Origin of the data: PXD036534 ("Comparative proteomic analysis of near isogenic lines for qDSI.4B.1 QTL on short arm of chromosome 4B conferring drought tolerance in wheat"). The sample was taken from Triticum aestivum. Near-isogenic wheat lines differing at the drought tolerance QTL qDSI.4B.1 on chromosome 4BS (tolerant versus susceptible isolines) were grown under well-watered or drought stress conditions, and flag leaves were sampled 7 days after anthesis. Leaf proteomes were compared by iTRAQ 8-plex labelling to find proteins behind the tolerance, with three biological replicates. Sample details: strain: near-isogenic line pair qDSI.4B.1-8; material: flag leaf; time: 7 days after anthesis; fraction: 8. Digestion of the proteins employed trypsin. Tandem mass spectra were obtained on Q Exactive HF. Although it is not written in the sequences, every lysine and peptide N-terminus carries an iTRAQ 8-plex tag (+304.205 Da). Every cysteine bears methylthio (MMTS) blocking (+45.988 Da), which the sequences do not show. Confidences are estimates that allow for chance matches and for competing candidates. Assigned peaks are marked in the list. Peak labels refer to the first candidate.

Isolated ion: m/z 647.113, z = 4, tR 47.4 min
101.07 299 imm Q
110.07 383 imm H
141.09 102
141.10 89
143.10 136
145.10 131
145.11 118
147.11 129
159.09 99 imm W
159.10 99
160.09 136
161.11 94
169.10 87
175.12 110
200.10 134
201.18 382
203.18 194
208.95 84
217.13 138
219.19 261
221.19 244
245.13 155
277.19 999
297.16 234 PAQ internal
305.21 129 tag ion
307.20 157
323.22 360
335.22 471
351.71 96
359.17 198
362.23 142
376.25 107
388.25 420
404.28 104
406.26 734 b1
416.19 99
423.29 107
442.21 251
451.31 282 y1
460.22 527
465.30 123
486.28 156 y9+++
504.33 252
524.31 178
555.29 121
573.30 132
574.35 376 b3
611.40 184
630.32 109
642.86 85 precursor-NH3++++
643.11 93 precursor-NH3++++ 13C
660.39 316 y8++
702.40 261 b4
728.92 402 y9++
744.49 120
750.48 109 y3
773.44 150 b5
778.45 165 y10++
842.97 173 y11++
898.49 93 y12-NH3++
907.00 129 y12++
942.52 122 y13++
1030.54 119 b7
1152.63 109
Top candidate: TPAQAQEVHANLRDWLK [very strong, 99%]
PTMs: only the fixed ones
Elemental formula: C101[13C]14H185N33[15N]2O32
Explained intensity: 37%
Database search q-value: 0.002
Measured neutral mass: 2584.423 Da